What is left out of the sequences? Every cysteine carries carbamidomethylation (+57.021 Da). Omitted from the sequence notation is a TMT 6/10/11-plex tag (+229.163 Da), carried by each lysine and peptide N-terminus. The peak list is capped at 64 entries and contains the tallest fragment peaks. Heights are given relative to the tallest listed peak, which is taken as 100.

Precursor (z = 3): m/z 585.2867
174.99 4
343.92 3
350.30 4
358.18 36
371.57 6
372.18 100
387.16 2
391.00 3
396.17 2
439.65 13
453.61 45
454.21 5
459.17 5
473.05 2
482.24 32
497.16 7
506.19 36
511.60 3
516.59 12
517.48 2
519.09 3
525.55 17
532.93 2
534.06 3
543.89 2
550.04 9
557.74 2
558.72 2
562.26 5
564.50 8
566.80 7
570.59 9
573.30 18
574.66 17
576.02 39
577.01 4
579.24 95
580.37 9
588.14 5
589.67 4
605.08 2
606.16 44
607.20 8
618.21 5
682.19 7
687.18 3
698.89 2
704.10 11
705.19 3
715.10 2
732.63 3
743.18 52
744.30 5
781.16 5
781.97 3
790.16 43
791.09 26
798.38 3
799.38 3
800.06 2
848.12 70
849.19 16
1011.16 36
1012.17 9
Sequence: QTFHYGSQGQTDR [99%]
Modified residues: only the fixed ones
Chemical formula: C72[13C]4H113N22[15N]O25
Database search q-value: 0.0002
Organism: Mus musculus
Observed mass: 1752.838 Da
Residues whose order the peaks leave open: Q1-T2
Peak identities: 174.99 is y1, 372.18 is b4^2, 391.00 is y3, 396.17 is y7^2, 453.61 is b5^2, 459.17 is b2, 482.24 is b6^2, 506.19 is y9^2, 516.59 is b7-H2O^2, 519.09 is y4, 525.55 is b7^2, 574.66 is y10^2, 576.02 is y5, 577.01 is y5 M+1, 579.24 is prec-H2O^3, 588.14 is b3-H2O, 589.67 is b8^2, 606.16 is b3, 607.20 is b3 M+1, 618.21 is b9^2, 682.19 is b10^2, 704.10 is y6, 705.19 is y6 M+1, 732.63 is b11^2, 743.18 is b4, 744.30 is b4 M+1, 790.16 is b12^2, 848.12 is y8, 849.19 is y8 M+1, 1011.16 is y9, 1012.17 is y9 M+1

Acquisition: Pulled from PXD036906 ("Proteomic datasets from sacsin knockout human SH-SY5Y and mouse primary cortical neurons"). The sample derives from Mus musculus. Lysates acetone precipitated, reduced, alkylated, trypsin digested, TMT labelled and mixed, high pH reversed-phase fractionated into 24 concatenated fractions; nanoLC C18 on Orbitrap Fusion Lumos in SPS-MS3 mode. Digestion was done with trypsin. The spectra were recorded with CID fragmentation. Low-resolution MS/MS; allow 0.5 m/z on fragment masses.